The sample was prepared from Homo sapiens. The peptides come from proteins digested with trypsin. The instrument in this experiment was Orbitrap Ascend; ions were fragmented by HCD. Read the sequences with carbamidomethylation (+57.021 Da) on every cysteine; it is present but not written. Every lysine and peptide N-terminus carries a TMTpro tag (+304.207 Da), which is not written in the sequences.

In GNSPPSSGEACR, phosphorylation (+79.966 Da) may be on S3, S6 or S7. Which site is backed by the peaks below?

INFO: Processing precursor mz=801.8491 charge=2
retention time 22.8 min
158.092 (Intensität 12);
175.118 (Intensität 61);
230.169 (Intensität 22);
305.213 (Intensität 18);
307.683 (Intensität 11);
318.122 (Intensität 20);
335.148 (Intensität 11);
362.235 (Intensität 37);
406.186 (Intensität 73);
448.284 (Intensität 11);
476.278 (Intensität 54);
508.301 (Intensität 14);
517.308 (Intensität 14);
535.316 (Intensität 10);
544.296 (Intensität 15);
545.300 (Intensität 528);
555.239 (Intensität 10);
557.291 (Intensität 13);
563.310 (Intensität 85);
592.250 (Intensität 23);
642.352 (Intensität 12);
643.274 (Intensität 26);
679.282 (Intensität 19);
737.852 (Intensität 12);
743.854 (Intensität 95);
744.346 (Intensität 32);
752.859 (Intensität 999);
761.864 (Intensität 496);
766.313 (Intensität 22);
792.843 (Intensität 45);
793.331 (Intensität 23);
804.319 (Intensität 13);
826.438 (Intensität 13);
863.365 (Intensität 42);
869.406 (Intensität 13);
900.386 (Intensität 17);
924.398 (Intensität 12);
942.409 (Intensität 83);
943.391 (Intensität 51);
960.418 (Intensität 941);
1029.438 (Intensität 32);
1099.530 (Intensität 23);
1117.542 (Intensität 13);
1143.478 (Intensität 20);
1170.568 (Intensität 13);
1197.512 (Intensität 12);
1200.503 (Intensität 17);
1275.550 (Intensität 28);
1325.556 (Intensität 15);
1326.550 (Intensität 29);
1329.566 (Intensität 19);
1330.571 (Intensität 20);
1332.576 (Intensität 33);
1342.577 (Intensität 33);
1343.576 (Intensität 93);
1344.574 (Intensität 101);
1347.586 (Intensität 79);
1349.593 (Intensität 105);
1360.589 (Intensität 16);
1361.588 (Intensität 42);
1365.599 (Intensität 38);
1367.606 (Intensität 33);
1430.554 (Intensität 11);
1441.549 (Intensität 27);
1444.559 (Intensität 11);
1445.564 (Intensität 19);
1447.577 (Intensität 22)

Judged by b3 at 643.274, y8 at 863.365 and y9 at 960.418, the fit is to S3 and not to S6. Supporting ion data: b3 at 643.274, y8 at 863.365 and y9 at 960.418. Fit: S3, not S7. With the modification at S3, the peptide reads GNS(+79.97)PPSSGEACR.

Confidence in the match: 99%
Ion assignments:
* 158.092 = y1-NH3
* 175.118 = y1
* 305.213 = whole tag
* 318.122 = y2-NH3
* 335.148 = y2
* 362.235 = b1
* 406.186 = y3
* 448.284 = a2
* 476.278 = b2
* 545.300 = b3-H3PO4
* 555.239 = int PPSSGE
* 592.250 = y5
* 642.352 = b4-H3PO4
* 643.274 = b3
* 679.282 = y6
* 752.859 = precursor-H3PO4 2+
* 766.313 = y7
* 792.843 = precursor-H2O 2+
* 793.331 = precursor-NH3 2+
* 826.438 = b6-H3PO4
* 863.365 = y8
* 942.409 = y9-H2O
* 943.391 = y9-NH3
* 960.418 = y9
* 1029.438 = y10-H3PO4
* 1099.530 = b9-H3PO4
* 1143.478 = y11-H3PO4
* 1170.568 = b10-H3PO4
* 1197.512 = b9